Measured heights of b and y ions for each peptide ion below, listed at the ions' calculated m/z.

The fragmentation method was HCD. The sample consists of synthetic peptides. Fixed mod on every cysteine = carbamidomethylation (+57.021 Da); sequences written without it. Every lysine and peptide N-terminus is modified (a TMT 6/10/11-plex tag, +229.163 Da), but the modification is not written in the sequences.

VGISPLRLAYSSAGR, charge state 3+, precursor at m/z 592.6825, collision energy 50
175.119 75 y1
232.140 17 y2
303.178 11 y3
329.239 39 b1
386.260 100 b2
390.210 12 y4
476.811 10 b7(2+)
477.242 23 y5
499.344 73 b3
533.353 3 b8(2+)
568.871 6 b9(2+)
586.376 86 b4
595.836 2 y11(2+)
640.305 20 y6
650.403 2 b10(2+)
683.429 2 b5
693.919 1 b11(2+)
711.342 28 y7
796.513 8 b6
801.464 4 b14(2+)
824.426 23 y8
952.614 2 b7
1190.664 1 y11

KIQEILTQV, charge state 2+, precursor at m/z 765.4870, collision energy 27
246.145 12 y2
347.193 15 y3
460.277 5 y4
479.310 15 b4(2+)
535.852 30 b5(2+)
587.428 4 b1
592.394 73 b6(2+)
642.918 86 b7(2+)
700.512 2 b2
706.948 100 b8(2+)
828.571 3 b3
957.613 6 b4
1070.697 14 b5
1183.781 19 b6
1284.829 11 b7

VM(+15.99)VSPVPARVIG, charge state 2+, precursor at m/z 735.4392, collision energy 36
189.123 7 y2
288.192 1 y3
329.239 100 b1
444.293 5 y4
476.274 22 b2
515.330 2 y5
575.342 12 b3
591.847 28 b9(2+)
612.383 26 y6
641.381 8 b10(2+)
662.374 17 b4
697.923 11 b11(2+)
711.451 3 y7
808.504 37 y8
858.496 30 b6
895.536 31 y9
994.604 17 y10
1026.586 2 b8
1141.640 7 y11

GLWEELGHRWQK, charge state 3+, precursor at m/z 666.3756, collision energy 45
287.192 98 b1
376.276 93 y1
400.276 78 b2
423.761 6 y4(2+)
492.290 4 y5(2+)
504.334 50 y2
576.306 9 b8(2+)
577.343 17 y7(2+)
586.355 61 b3
641.865 7 y8(2+)
654.357 12 b9(2+)
690.414 72 y3
706.386 6 y9(2+)
715.398 91 b4
799.425 9 y10(2+)
811.425 10 b11(2+)
844.440 100 b5
957.524 29 b6
983.574 6 y5
1014.546 46 b7
1040.595 9 y6
1151.605 10 b8
1153.679 8 y7
1282.722 5 y8
1411.764 10 y9

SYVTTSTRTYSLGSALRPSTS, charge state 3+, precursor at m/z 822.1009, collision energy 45
106.050 3 y1
207.098 19 y2
294.130 3 y3
317.202 67 b1
391.182 32 y4
480.266 100 b2
547.283 12 y5
563.309 7 b8(2+)
579.334 73 b3
660.367 8 y6
680.382 43 b4
695.364 5 b10(2+)
731.405 6 y7
738.880 12 b11(2+)
748.397 6 y14(2+)
781.429 30 b5
795.422 6 b12(2+)
818.437 8 y8
823.933 20 b13(2+)
867.449 21 b14(2+)
868.461 17 b6
875.458 26 y9
902.968 6 b15(2+)
969.509 6 b7
988.542 17 y10
1075.574 17 y11
1238.638 7 y12
1339.685 7 y13

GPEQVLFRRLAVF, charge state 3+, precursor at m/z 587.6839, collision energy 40
166.086 44 y1
265.155 12 y2
287.192 41 b1
384.244 6 b2
454.777 4 y7(2+)
511.319 3 y8(2+)
513.287 100 b3
578.837 9 b8(2+)
605.377 12 y5
624.882 29 y10(2+)
641.346 100 b4
656.888 6 b9(2+)
713.430 6 b10(2+)
737.930 12 y12(2+)
748.949 4 b11(2+)
853.498 9 b6
1000.567 4 b7

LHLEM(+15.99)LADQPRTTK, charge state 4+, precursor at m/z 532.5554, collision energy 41
240.660 19 b2(2+)
297.202 8 b3(2+)
343.254 37 b1
361.724 21 b4(2+)
367.740 1 y4(2+)
376.276 7 y1
416.266 9 y5(2+)
435.241 11 b5(2+)
477.323 6 y2
480.313 100 b2
537.809 10 y7(2+)
573.327 27 y8(2+)
578.371 8 y3
593.397 6 b3
629.869 20 y9(2+)
703.387 2 y10(2+)
722.440 6 b4
767.908 1 y11(2+)
831.525 1 y5

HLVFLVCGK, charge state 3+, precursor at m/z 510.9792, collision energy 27
240.660 1 b2(2+)
290.194 12 b3(2+)
297.168 36 y3(2+)
346.702 13 y4(2+)
363.729 75 b4(2+)
367.229 3 b1
376.276 8 y1
403.244 2 y5(2+)
420.271 48 b5(2+)
433.297 56 y2
469.805 7 b6(2+)
476.778 2 y6(2+)
480.313 9 b2
549.820 2 b7(2+)
579.382 28 b3
593.328 100 y3
692.396 26 y4
726.450 40 b4
805.480 3 y5
839.534 27 b5
938.602 10 b6
952.549 1 y6

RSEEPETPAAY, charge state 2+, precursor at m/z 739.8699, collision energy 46
182.081 100 y1
253.118 27 y2
324.155 4 y3
386.271 41 b1
414.724 84 b5(2+)
421.208 8 y4
473.303 12 b2
479.246 86 b6(2+)
529.769 20 b7(2+)
578.296 10 b8(2+)
602.346 46 b3
613.814 1 b9(2+)
731.389 64 b4
828.441 8 b5
957.484 40 b6
1058.532 6 b7
1155.584 1 b8
1226.621 1 b9

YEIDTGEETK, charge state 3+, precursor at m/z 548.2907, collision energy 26
239.165 5 y2(2+)
303.687 3 y3(2+)
368.208 3 y4(2+)
376.276 62 y1
396.719 2 y5(2+)
447.243 11 y6(2+)
477.323 100 y2
504.756 2 y7(2+)
522.276 57 b2
606.366 80 y3
635.360 36 b3
735.409 24 y4
750.387 52 b4
792.430 38 y5
851.435 16 b5
893.478 8 y6
908.456 11 b6
1008.505 3 y7
1037.499 5 b7

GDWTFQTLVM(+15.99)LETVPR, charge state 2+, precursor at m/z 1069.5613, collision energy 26
272.172 43 y2
402.219 100 b2
472.288 43 y4
588.298 14 b3
689.346 29 b4
861.450 14 y7
964.473 14 b6
1277.673 14 b9

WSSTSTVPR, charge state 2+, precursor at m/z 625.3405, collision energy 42
175.119 69 y1
272.172 100 y2
371.240 15 y3
416.250 44 b1
472.288 10 y4
503.282 23 b2
559.320 15 y5
590.314 30 b3
660.367 8 y6
691.361 32 b4
747.400 15 y7
778.393 48 b5
834.432 47 y8
879.441 52 b6
978.509 10 b7

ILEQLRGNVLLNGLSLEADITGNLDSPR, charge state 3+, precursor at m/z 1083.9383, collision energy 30
175.119 7 y1
272.172 10 y2
343.254 32 b1
359.204 82 y3
456.338 19 b2
474.231 5 y4
491.816 6 b6(2+)
577.348 4 b8(2+)
585.381 6 b3
626.882 12 b9(2+)
683.424 21 b10(2+)
713.440 4 b4
739.966 31 b11(2+)
758.379 25 y7
796.988 31 b12(2+)
825.499 39 b13(2+)
826.524 5 b5
859.427 37 y8
882.041 69 b14(2+)
925.557 64 b15(2+)
972.511 51 y9
982.099 36 b16(2+)
982.625 17 b6
1046.620 83 b17(2+)
1082.139 36 b18(2+)
1087.538 35 y10
1139.652 100 b19(2+)
1158.575 49 y11
1196.194 29 b20(2+)
1246.718 19 b21(2+)
1252.757 5 b9
1269.188 6 y24(2+)
1275.229 8 b22(2+)
1287.618 44 y12
1332.250 10 b23(2+)
1333.217 11 y25(2+)
1365.842 8 b10
1388.792 7 b24(2+)
1397.738 9 y26(2+)
1400.702 18 y13
1446.306 55 b25(2+)
1478.926 8 b11
1487.734 30 y14
1489.822 7 b26(2+)
1538.348 4 b27(2+)
1592.969 5 b12
1657.839 6 y16
1763.074 4 b14
1771.882 8 y17